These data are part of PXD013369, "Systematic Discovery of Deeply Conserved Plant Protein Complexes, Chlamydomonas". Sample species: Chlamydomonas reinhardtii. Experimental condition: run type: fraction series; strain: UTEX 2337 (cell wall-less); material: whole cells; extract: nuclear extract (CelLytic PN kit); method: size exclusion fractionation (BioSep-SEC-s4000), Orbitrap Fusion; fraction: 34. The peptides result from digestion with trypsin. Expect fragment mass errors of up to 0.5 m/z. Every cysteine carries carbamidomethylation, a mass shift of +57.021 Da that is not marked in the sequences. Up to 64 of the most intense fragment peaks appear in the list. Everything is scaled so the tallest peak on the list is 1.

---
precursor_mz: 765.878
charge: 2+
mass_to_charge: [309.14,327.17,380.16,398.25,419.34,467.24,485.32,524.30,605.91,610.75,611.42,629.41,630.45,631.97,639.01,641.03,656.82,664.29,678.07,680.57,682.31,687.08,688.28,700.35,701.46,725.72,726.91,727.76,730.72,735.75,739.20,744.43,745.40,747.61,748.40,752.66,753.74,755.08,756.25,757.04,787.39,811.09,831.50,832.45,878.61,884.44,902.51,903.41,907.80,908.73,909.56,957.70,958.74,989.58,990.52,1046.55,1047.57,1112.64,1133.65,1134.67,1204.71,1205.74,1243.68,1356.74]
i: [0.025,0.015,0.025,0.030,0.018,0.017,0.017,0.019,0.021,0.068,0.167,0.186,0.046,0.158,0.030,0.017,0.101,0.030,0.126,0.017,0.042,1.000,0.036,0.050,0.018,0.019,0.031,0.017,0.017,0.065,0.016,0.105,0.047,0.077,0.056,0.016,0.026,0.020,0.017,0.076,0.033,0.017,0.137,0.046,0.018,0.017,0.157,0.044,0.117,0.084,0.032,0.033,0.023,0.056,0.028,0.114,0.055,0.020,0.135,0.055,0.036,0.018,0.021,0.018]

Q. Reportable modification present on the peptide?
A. No, none to report.

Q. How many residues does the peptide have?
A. A total of 16 residues.

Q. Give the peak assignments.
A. 629.41: y5, 744.43: y6 +D, 831.50: y7 +S, 902.51: y8 +A, 989.58: y9 +S, 1046.55: y10 +G, 1133.65: y11 +S, 1204.71: y12 +A, 687.08: y14++ +PA, 327.17: b4, 398.25: b5 +A, 485.32: b6 +S, 700.35: b9 +GSA, 787.39: b10 +S, 1112.64: b13 +DPL, 1243.68: b14 +M, 611.42: y5-H2O, 678.07: y14-H2O++, 309.14: b4-H2O, 380.16: b5-H2O, 467.24: b6-H2O, 524.30: b7-H2O, 682.31: b9-H2O, 757.04: parent-H2O++, 630.45: y5 isotope, 701.46: b9 isotope, 745.40: y6 isotope, 832.45: y7 isotope, 903.41: y8 isotope, 990.52: y9 isotope, 1047.57: y10 isotope, 1134.67: y11 isotope, 1205.74: y12 isotope

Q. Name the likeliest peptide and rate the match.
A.
1. SAPAASGSASDPLMLR (prob. 99%)

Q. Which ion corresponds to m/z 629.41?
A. The annotation at m/z 629.41 is y5, which stands for the last 5 residues (PLMLR), charge 1+.

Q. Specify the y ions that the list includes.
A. y5, y6, y7, y8, y9, y10, y11, y12 and y14.